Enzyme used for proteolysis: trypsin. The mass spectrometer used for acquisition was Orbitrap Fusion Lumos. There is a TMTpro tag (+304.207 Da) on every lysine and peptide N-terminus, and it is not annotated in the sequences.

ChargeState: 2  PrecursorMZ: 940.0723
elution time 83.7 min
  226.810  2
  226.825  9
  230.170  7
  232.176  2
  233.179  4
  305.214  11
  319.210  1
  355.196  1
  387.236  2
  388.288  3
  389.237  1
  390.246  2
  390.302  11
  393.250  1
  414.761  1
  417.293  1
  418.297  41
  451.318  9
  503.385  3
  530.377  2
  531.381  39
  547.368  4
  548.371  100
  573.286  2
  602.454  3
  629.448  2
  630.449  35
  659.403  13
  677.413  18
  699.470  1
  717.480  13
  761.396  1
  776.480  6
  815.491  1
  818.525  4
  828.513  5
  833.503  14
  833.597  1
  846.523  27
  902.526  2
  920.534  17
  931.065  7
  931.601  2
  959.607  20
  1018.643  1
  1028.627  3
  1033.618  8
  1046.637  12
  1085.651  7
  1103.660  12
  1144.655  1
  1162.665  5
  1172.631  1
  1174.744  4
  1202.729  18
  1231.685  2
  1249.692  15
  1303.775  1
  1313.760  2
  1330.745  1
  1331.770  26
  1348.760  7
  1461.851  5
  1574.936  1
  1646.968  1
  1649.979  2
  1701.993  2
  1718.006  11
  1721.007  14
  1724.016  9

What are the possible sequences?
1) LLVSELSGVEPK | 99%

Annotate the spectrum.
305.214 is tag ion, 390.302 is a1, 418.297 is b1, 451.318 is y1, 503.385 is a2, 531.381 is b2, 548.371 is y2, 602.454 is a3, 630.449 is b3, 659.403 is y3-H2O, 677.413 is y3, 699.470 is b4-H2O, 717.480 is b4, 776.480 is y4, 815.491 is y5-H2O, 818.525 is a5, 828.513 is b5-H2O, 833.503 is y5, 846.523 is b5, 902.526 is y6-H2O, 920.534 is y6, 931.065 is p-H2O++, 959.607 is b6, 1018.643 is a7, 1028.627 is b7-H2O, 1033.618 is y7, 1046.637 is b7, 1085.651 is b8-H2O, 1103.660 is b8, 1144.655 is y8-H2O, 1162.665 is y8, 1202.729 is b9, 1231.685 is y9-H2O, 1249.692 is y9, 1303.775 is a10, 1313.760 is b10-H2O, 1330.745 is y10-H2O, 1331.770 is b10, 1348.760 is y10, 1461.851 is y11

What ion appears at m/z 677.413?
The ion y3 gives the peak at m/z 677.413; it corresponds to the last 3 residues (EPK), charge 1+.